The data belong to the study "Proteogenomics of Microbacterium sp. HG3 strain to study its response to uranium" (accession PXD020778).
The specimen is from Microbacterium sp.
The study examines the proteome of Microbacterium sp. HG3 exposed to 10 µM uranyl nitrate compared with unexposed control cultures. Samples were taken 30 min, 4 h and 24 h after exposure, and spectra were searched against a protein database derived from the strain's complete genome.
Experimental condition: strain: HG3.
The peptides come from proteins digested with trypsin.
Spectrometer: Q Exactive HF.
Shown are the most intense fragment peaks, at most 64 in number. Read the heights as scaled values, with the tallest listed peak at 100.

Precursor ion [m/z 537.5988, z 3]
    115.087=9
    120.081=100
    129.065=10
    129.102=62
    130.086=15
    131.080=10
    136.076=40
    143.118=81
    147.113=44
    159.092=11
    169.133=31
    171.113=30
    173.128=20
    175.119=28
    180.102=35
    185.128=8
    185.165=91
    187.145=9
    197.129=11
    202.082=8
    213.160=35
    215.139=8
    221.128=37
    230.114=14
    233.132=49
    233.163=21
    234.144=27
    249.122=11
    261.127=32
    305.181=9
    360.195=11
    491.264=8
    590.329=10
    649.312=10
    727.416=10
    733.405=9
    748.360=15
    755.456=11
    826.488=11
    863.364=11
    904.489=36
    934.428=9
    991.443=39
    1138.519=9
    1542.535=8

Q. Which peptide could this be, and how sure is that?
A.
1. VLM[Oxidation]LFGADGDRDASK - very high

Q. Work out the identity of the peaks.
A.
- 120.081: F immonium
- 129.102: y1-H2O
- 130.086: y1-NH3
- 147.113: y1
- 185.165: a2
- 213.160: b2
- 234.144: y2
- 305.181: y3
- 360.195: b3
- 748.360: y7
- 934.428: y9
- 991.443: y10
- 1138.519: y11

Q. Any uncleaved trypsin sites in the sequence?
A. Missed after R11; count 1.